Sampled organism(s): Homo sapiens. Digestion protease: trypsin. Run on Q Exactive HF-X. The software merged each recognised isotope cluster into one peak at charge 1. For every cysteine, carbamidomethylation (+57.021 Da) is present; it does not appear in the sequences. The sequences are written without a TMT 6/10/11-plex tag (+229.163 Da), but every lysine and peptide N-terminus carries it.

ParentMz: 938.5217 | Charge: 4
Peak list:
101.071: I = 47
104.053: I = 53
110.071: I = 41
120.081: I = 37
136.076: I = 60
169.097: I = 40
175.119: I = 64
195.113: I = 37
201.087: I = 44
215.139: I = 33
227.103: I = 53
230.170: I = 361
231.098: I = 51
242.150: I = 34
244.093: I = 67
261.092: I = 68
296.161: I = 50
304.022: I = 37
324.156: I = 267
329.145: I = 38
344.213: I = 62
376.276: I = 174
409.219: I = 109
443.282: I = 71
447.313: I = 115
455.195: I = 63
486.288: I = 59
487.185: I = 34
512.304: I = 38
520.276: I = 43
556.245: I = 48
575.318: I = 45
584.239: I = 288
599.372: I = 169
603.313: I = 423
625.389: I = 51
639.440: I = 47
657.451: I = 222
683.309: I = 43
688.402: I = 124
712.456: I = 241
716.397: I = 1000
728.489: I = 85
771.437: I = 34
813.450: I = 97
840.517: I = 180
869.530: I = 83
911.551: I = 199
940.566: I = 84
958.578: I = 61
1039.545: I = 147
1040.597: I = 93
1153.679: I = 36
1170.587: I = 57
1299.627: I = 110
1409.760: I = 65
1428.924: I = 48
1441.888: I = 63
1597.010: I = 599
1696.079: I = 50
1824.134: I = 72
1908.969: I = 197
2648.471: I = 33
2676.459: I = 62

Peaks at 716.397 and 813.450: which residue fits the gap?
The gap is 97.053, which matches proline (P), residue mass 97.053.

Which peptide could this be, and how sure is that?
NVCLPPEMEVALTEDQVPALKTEAPLAK
Confidence: confident

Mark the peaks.
101.07	Q immonium
104.05	M immonium
169.10	PA internal
195.11	PP internal
201.09	EA internal
215.14	LT internal
227.10	PE internal
230.17	tag ion
231.10	TE internal
244.09	DQ internal
261.09	EM internal
324.16	PPE internal
344.21	b1
376.28	y1
443.28	b2
447.31	y2
455.20	PPEM internal
487.19	PEME internal
575.32	a3
584.24	PPEME internal
603.31	b3
639.44	y4-H2O
657.45	y4
683.31	PPEMEV internal
688.40	a4
716.40	b4
728.49	y5
813.45	b5
869.53	PALKTE internal
940.57	y7-H2O
958.58	y7
1039.55	b7
1170.59	b8
1299.63	b9
1428.92	y9
1597.01	y11
1696.08	y12
1824.13	y13

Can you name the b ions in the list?
b1, b2, b3, b4, b5, b7, b8 and b9.

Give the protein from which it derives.
Microtubule-associated protein 4 (MAP4, P27816), residues 533 to 560.